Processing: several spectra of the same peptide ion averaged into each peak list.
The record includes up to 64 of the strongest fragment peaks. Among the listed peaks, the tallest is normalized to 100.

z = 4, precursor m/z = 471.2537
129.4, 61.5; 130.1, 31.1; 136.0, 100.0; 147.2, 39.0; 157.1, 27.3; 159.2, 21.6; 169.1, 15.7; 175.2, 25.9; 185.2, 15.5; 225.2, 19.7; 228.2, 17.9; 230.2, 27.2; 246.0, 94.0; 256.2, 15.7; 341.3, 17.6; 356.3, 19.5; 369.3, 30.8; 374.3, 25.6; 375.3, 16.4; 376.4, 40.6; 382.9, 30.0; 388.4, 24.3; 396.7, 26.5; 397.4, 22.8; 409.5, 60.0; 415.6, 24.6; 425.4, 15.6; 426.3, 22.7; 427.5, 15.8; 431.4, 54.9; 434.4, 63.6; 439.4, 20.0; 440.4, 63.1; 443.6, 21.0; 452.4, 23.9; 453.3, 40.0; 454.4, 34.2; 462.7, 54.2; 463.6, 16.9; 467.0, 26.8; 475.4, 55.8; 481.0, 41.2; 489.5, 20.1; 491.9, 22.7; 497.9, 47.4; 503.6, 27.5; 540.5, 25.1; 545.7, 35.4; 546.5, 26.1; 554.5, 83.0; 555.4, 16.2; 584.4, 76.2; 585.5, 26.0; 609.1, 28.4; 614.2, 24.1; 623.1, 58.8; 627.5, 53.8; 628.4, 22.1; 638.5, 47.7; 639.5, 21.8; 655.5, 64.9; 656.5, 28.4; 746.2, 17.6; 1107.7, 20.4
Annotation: 147.2 [y1]; 374.3 [y3]; 475.4 [y4]; 638.5 [y5]; 388.4 [y6²⁺]; 256.2 [b2]; 369.3 [b3]; 185.2 [b3²⁺]; 584.4 [b5]; 655.5 [b6]; 396.7 [b7²⁺]; 440.4 [b8²⁺]; 1107.7 [b10]; 554.5 [b10²⁺]; 623.1 [b11²⁺]; 356.3 [y3-H2O]; 452.4 [b4-H2O]; 431.4 [b8-H2O²⁺]; 481.0 [b9-H2O²⁺]; 341.3 [a3]; 228.2 [y2-H2O or a2]; 467.0 [parent-H2O⁴⁺]; 136.0 [Y immonium]; 585.5 [b5 iso1]; 639.5 [y5 iso1]; 656.5 [b6 iso1]
Candidate peptides:
* RVLTNAHSVEHYTQVK (99%)
Calculated monoisotopic mass: 1880.9857 Da
Matched intensity: 46%
Backbone bonds with an ion: 11 of 15

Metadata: Sample source (organism): Zea mays. Precursor fragmentation: HCD. The fragment scans are low resolution (about ±0.5 m/z).